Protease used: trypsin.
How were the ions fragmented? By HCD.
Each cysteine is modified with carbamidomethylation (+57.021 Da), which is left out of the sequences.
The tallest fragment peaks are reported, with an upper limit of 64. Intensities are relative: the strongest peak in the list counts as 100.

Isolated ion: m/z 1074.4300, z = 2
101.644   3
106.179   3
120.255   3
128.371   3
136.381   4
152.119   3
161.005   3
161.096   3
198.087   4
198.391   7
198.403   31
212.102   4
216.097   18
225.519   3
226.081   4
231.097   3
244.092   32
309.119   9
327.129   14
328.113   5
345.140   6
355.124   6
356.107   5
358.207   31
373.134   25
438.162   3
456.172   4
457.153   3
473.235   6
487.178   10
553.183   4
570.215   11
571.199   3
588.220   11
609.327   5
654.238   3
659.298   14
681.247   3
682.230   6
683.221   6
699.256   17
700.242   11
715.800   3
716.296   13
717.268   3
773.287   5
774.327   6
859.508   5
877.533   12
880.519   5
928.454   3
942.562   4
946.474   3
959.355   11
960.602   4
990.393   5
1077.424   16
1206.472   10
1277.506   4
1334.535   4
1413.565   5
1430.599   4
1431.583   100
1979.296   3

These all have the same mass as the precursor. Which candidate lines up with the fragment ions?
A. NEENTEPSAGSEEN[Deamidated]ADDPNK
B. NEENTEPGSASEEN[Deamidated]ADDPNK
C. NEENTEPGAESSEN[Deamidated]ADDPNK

Answer: C (NEENTEPGAESSEN[Deamidated]ADDPNK). Ion matches (b and y): 12 for A, 13 for B and 16 for C.

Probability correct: 99%
Peak labels: 212.102: internal-PN | 216.097: a2 | 226.081: b2-H2O | 231.097: internal-TE | 244.092: b2 | 327.129: internal-DPN | 328.113: internal-DDP | 345.140: a3 | 355.124: b3-H2O | 356.107: b3-NH3 | 358.207: y3 | 373.134: b3 | 473.235: y4 | 487.178: b4 | 570.215: b5-H2O | 571.199: b5-NH3 | 588.220: b5 | 659.298: y6 | 699.256: b6-H2O | 700.242: b6-NH3 | 716.296: y14++ | 717.268: b6 | 774.327: y7 | 990.393: y9 | 1077.424: y10 | 1206.472: y11 | 1277.506: y12 | 1334.535: y13 | 1413.565: y14-H2O | 1431.583: y14